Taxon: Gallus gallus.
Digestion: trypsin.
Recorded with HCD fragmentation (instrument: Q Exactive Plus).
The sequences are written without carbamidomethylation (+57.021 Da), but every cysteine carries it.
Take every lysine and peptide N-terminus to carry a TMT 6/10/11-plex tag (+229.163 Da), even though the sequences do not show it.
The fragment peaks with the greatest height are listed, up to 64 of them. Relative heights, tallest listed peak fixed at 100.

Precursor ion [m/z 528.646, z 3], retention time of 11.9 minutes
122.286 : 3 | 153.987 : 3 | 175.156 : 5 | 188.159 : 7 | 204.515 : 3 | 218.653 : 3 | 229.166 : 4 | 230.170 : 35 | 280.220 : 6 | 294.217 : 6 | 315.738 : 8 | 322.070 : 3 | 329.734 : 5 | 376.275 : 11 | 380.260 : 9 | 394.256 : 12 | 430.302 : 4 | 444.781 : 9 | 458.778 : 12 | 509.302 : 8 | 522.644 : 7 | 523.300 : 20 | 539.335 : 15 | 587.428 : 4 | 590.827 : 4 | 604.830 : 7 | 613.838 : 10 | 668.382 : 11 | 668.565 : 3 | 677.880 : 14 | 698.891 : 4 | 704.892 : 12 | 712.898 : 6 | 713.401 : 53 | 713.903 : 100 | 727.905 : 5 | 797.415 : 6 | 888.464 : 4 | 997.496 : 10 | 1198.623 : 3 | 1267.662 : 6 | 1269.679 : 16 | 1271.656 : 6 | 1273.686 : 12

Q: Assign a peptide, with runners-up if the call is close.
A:
- KAEEEYK (very high, 99%)

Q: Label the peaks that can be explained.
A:
y1: 376.275
y2: 539.335
y3: 668.382
y4: 797.415
y6: 997.496
b1: 587.428
b1(2+): 294.217
b2(2+): 329.734
b3(2+): 394.256
b4(2+): 458.778
b5(2+): 523.300
b6(2+): 604.830
p-18(3+): 522.644
tag ion: 230.170